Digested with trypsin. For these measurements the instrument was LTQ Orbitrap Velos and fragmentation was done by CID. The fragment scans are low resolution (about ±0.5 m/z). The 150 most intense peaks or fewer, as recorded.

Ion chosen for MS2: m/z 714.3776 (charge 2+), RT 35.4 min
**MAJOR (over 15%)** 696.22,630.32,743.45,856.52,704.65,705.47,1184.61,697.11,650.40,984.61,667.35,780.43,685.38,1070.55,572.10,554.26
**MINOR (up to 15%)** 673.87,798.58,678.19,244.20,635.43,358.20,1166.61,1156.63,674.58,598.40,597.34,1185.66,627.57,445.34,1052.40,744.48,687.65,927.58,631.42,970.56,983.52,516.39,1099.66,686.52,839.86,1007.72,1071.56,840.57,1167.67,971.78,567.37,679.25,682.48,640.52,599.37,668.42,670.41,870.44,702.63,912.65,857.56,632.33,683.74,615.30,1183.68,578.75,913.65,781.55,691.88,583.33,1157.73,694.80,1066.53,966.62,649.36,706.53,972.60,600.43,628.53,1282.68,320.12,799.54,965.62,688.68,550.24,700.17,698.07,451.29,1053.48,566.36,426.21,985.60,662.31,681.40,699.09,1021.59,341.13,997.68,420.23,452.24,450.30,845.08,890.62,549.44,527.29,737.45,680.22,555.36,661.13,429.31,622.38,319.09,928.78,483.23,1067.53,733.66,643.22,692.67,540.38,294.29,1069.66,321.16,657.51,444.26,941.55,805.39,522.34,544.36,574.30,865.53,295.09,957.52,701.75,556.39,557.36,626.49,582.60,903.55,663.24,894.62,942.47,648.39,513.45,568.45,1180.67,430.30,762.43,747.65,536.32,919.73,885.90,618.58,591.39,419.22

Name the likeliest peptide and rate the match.
GTIGDGALINASNPK, probability 99%

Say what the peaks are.
* 244.20 = y2 or a3
* 358.20 = y3
* 426.21 = b5-H2O
* 444.26 = b5
* 445.34 = y4
* 483.23 = b6-H2O
* 516.39 = y5
* 554.26 = b7-H2O
* 555.36 = b7-H2O iso1
* 630.32 = y6
* 631.42 = y6 iso1
* 635.43 = y13^2
* 667.35 = b8-H2O
* 668.42 = b8-H2O iso1
* 685.38 = b8
* 686.52 = b8 iso1
* 743.45 = y7
* 744.48 = y7 iso1
* 780.43 = b9-H2O
* 781.55 = b9-H2O iso1
* 798.58 = b9
* 799.54 = b9 iso1
* 856.52 = y8
* 857.56 = y8 iso1
* 927.58 = y9
* 928.78 = y9 iso1
* 983.52 = b11
* 984.61 = y10
* 985.60 = y10 iso1
* 1070.55 = b12
* 1071.56 = b12 iso1
* 1099.66 = y11
* 1156.63 = y12
* 1157.73 = y12 iso1
* 1166.61 = b13-H2O
* 1184.61 = b13
* 1185.66 = b13 iso1

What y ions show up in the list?
y3, y4, y5, y6, y7, y8, y9, y10, y11, y12 and y13.

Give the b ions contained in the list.
b5, b8, b9, b11, b12 and b13.

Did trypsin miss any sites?
Count: 0.